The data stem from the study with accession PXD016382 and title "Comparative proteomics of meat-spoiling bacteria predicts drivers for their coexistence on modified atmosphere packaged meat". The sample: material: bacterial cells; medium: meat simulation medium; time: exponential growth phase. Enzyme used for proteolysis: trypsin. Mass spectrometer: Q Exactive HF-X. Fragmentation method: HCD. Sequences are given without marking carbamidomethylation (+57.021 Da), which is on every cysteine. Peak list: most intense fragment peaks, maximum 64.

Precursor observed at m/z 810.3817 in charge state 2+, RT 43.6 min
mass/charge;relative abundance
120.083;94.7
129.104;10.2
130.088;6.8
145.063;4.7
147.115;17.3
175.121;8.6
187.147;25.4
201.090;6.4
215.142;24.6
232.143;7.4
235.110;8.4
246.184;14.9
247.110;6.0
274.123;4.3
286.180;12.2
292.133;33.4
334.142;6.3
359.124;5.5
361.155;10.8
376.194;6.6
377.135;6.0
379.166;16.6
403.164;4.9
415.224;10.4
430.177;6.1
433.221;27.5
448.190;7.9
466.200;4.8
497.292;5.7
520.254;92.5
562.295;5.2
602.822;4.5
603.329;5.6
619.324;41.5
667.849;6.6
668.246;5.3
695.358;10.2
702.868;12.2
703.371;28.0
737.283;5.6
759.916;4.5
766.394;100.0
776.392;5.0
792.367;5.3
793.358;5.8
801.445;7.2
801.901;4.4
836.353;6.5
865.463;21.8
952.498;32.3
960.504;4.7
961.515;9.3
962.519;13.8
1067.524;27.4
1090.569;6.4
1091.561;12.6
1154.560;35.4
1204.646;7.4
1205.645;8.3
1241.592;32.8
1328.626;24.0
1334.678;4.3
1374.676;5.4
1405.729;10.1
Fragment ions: [(120.083, "immonium F"), (145.063, "b2"), (175.121, "y1"), (232.143, "y2"), (235.110, "internal FS"), (274.123, "b3-18"), (292.133, "b3"), (361.155, "b4-18"), (377.135, "internal SSSD"), (379.166, "b4"), (433.221, "y5"), (448.190, "b5-18"), (466.200, "b5"), (520.254, "y6"), (619.324, "y7"), (737.283, "b8-18"), (766.394, "y8"), (836.353, "b9-18"), (865.463, "y9"), (952.498, "y10"), (1067.524, "y11"), (1154.560, "y12"), (1241.592, "y13"), (1328.626, "y14")]
Suggested sequence: SGFSSSDSVFVSGGSGR
ID confidence: confident, 99%
Next best: none
Modifications: none; Monoisotopic mass: 1618.7223 Da; Share of listed intensity explained: 64%; Cleavages seen: 13 of 16; Species: Carnobacterium maltaromaticum; Precursor neutral mass: 1618.749 Da; Order not fixed by the main ion series: S1-G2, G13-S15